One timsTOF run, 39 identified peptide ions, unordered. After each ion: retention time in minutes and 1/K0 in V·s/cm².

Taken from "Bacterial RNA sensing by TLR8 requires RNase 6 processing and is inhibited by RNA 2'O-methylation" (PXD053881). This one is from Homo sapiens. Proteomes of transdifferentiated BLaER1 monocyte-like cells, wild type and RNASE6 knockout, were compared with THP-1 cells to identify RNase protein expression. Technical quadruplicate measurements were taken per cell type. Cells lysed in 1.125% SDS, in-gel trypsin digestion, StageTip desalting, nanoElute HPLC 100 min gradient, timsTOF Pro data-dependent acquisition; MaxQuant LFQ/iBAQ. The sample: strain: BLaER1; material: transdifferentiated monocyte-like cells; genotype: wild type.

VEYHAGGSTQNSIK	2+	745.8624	8.8	0.982
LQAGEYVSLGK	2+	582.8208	40.7	0.926
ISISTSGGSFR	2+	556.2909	36.1	0.859
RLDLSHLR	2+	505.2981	21.4	0.867
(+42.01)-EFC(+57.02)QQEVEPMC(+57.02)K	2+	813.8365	48.6	1.022
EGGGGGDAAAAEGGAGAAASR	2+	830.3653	11.4	1.005
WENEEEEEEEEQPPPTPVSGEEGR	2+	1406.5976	43.9	1.277
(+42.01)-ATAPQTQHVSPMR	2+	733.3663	16.1	1.004
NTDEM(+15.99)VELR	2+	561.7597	15.8	0.869
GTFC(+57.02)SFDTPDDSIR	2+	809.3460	53.7	1.008
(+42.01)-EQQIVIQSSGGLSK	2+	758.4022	45.2	1.053
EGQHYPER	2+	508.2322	2.9	0.820
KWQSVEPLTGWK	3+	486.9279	52.5	0.773
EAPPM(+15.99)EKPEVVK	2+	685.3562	11.7	0.975
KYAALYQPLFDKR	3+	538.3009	44.9	0.823
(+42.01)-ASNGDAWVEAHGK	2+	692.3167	18.3	1.002
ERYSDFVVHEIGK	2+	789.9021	31.0	1.056
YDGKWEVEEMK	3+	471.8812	35.3	0.753
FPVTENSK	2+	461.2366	12.6	0.782
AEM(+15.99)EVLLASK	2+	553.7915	47.7	0.887
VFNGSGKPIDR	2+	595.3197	10.2	0.949
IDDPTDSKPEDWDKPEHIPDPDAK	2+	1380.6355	45.2	1.312
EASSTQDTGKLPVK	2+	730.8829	11.9	0.988
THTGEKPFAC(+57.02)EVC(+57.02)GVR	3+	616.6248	20.4	0.835
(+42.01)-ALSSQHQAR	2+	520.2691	4.4	0.846
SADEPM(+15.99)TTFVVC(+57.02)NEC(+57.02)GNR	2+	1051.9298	40.3	1.158
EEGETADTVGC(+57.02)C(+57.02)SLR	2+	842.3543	24.8	1.022
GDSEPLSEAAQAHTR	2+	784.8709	17.4	1.029
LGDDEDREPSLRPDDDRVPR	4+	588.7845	27.9	0.850
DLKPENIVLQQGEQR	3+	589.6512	47.4	0.884
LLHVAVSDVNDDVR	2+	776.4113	42.7	1.021
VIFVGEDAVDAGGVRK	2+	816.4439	47.0	1.093
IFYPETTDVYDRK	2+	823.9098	43.4	1.075
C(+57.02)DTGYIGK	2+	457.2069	10.1	0.819
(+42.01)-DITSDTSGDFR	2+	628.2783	36.6	0.915
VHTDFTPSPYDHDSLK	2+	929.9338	31.7	1.099
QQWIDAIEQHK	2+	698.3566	46.9	0.982
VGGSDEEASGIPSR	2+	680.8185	16.9	0.938
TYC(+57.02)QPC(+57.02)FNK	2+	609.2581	19.9	0.897